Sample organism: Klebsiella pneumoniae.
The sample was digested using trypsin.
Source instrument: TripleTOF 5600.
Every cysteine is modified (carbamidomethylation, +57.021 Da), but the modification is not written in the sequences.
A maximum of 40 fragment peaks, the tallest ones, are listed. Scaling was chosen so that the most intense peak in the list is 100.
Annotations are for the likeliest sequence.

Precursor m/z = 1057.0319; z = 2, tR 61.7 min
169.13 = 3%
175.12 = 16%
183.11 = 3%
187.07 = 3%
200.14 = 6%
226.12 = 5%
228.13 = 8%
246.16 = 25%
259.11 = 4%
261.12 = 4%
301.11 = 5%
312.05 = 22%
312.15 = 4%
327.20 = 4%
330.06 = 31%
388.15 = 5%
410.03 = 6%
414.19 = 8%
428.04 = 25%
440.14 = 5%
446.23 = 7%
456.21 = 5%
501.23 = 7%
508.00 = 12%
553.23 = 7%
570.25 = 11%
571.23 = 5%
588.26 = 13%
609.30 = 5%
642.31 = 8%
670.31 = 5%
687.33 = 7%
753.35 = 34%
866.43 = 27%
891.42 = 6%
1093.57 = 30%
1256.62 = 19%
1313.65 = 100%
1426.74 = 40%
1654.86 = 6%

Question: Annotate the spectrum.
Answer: 175.12 (y1); 246.16 (y2); 446.23 (y4); 609.30 (y5); 753.35 (y7); 866.43 (y8); 1093.57 (y10); 1256.62 (y11); 1313.65 (y12); 1426.74 (y13); 687.33 (b7); 670.31 (b7-17); 187.07 (internal-GE); 200.14 (internal-NL-28); 228.13 (internal-NL); 301.11 (internal-GEN); 388.15 (internal-SGEN); 414.19 (internal-GENL)

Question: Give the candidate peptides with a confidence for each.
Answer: VSSGENLIGYNILGSYAEAR
Confidence: very high

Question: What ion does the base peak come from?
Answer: The peak at m/z 1313.65 comes from y12, that is, the last 12 residues (GYNILGSYAEAR), charge 1+.

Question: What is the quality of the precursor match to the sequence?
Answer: +0.2 ppm, based on a calculated m/z of 1057.0317.

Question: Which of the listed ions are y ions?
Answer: y1, y2, y4, y5, y7, y8, y10, y11, y12 and y13.